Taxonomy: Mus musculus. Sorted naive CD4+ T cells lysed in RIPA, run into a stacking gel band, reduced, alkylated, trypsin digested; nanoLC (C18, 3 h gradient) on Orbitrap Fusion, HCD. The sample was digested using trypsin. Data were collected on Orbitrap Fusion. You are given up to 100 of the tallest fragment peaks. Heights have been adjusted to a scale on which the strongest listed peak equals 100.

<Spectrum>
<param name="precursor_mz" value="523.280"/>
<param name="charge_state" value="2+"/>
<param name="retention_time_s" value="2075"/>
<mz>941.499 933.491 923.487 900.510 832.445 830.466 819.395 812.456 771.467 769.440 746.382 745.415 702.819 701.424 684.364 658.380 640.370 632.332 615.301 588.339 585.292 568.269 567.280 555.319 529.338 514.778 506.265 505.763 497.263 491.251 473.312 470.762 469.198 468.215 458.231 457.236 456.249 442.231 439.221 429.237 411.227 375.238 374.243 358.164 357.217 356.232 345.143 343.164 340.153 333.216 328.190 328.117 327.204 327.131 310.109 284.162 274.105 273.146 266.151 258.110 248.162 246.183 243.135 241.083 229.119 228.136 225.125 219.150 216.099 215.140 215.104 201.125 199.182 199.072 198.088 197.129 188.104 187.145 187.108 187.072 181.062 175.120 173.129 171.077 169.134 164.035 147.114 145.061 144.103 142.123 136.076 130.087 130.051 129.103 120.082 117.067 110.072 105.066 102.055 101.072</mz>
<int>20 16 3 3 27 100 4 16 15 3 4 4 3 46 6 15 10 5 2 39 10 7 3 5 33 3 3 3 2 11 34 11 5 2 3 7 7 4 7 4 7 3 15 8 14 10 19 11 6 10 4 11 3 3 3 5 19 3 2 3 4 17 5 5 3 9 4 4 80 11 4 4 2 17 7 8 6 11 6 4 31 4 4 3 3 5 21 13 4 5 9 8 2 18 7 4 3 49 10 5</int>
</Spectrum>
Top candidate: SQELDVQVK
P(correct): 99%
Mods: none
Bonds covered: 7 of 8
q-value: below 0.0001
Protein match: Extended synaptotagmin-1 (Esyt1, Q3U7R1)
Location: 528-536
Organism: Mus musculus
Residues whose order the peaks leave open: S1-Q2
Fragment annotation:
- y7+, 830.47
- b2+, 216.10
- y6+, 701.42
- y5+, 588.34
- y4+, 473.31
- y1+, 147.11
- y8-NH3+, 941.50
- b3+, 345.14
- y1-H2O+, 129.10
- y2+, 246.18
- b2-NH3+, 199.07
- y7-H2O+, 812.46
- y3+, 374.24
- y3-NH3+, 357.22
- int. EL-CO, 215.14
- int. DVQ, 343.16
- b3-NH3+, 328.12
- y8-H2O++, 470.76
- immonium E, 102.06
- y3-H2O+, 356.23
- int. VQ, 228.14
- y1-NH3+, 130.09
- int. ELD, 358.16
- b2-H2O+, 198.09
- int. ELDV, 457.24
- int. LDVQ, 456.25
- a2+, 188.10
- int. ELD-H2O, 340.15
- int. DV-CO, 187.11
- int. EL, 243.14
- immonium Q, 101.07
- int. DVQV, 442.23
- int. LD-CO, 201.13
- int. EL-H2O, 225.13
- int. DV, 215.10
- int. LDV, 328.19
- int. QE, 258.11
- int. LD, 229.12
- b4+, 458.23
- int. VQV, 327.20
- b3-H2O+, 327.13
Probably co-isolated: SGEIEPVSVK (2+), giving b2+ 145.06, b3+ 274.11, y3+ 333.22, y5+ 529.34, y6+ 658.38, y7+ 771.47, y8+ 900.51